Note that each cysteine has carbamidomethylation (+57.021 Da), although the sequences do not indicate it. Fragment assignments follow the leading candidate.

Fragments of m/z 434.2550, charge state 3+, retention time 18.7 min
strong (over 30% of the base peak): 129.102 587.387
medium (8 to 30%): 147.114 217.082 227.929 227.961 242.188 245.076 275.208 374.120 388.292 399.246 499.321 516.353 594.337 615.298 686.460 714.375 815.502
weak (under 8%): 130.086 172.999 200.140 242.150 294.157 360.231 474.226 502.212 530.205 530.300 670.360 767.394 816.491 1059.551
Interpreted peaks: y1-18 at 129.102; y1-17 at 130.086; y1 at 147.114; DE-28 internal at 217.082; QL internal at 242.150; b2 at 242.188; DE internal at 245.076; y2 at 275.208; DEE internal at 374.120; y3 at 388.292; y7-18^2+ at 399.246; y4-17 at 499.321; KDEE internal at 502.212; y4 at 516.353; y5 at 587.387; y10^2+ at 594.337; b5 at 615.298; y6 at 686.460; b6 at 714.375; b7-18 at 767.394; y7 at 815.502
Match: LKDEEVAQLKK - confident, 99%
Modified residues: none; Molecular formula: C57H101N15O19; Error: +2.6 ppm; Explained intensity: 80%; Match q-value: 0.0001; Stretches of unproven order: D3-E4

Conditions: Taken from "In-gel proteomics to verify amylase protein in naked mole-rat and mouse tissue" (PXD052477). The study's record names Mus musculus and Heterocephalus glaber. Sample conditions: extract: in-gel tryptic digest. Digestion: trypsin. Run on Orbitrap Exploris 480, fragmented with HCD.